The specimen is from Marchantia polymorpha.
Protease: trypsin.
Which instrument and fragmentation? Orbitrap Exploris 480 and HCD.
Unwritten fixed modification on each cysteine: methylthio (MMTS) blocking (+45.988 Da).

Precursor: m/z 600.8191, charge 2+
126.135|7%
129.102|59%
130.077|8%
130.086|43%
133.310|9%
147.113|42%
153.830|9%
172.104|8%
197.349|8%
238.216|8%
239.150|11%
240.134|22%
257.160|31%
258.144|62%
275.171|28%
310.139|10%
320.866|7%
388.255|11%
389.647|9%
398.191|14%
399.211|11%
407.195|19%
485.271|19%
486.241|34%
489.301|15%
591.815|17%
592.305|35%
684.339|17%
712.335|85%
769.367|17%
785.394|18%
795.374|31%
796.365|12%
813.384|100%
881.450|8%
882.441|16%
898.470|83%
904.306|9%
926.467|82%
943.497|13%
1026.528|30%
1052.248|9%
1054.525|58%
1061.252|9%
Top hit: RNQSPETLQK
Conf.: 99%
Close rivals: nothing close
Modifications: none; Chemical formula: C49H85N17O18; Cleavages seen: 6 of 9; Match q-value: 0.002; Measured neutral mass: 1199.624 Da
Fragment matches:
- 813.384: b7
- 712.335: b6
- 898.470: a8
- 926.467: b8
- 258.144: y2-NH3
- 129.102: y1-H2O
- 1054.525: b9
- 130.086: y1-NH3
- 147.113: y1
- 592.305: prec-NH3^2
- 486.241: b4
- 795.374: b7-H2O
- 257.160: y2-H2O
- 1026.528: y9-H2O
- 275.171: y2
- 407.195: b7^2
- 785.394: a7
- 591.815: prec-H2O^2
- 684.339: a6
- 489.301: y4
- 398.191: b7-H2O^2
- 399.211: b3
- 388.255: y3